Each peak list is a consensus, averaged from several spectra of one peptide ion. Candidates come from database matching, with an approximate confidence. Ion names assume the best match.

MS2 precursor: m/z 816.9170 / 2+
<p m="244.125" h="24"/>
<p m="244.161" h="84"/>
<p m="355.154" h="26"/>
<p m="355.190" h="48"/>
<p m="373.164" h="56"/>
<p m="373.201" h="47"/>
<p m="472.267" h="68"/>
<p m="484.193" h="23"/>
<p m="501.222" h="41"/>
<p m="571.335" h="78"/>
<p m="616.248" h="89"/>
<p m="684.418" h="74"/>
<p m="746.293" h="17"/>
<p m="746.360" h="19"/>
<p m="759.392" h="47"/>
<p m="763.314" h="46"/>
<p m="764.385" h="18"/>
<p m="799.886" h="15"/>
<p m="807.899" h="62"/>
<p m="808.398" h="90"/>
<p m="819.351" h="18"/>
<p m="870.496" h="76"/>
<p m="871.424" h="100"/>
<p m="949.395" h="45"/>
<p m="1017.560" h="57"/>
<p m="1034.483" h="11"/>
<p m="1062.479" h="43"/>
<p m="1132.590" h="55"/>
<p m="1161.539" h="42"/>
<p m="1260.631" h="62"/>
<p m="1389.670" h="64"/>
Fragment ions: 244.161 y2 +PK | 373.201 y3 +E | 472.267 y4 +V | 571.335 y5 +V | 684.418 y6 +L | 870.496 y7 +W | 1017.560 y8 +F | 1132.590 y9 +D | 759.392 y12++ +KEQ | 244.125 b2 +DK | 373.164 b3 +E | 501.222 b4 +Q | 616.248 b5 +D | 763.314 b6 +F | 949.395 b7 +W | 1062.479 b8 +L | 1161.539 b9 +V | 355.190 y3-H2O | 355.154 b3-H2O | 484.193 b4-NH3 | 746.293 b6-NH3 | 1034.483 a8 | 807.899 precursor-H2O++ | 808.398 precursor-NH3++
Candidate peptides: {"DKEQDFWLVVEPK": "very strong"}
Elemental formula: C76H113N17O23

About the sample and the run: Sample: Zea mays. Fragmentation: CID.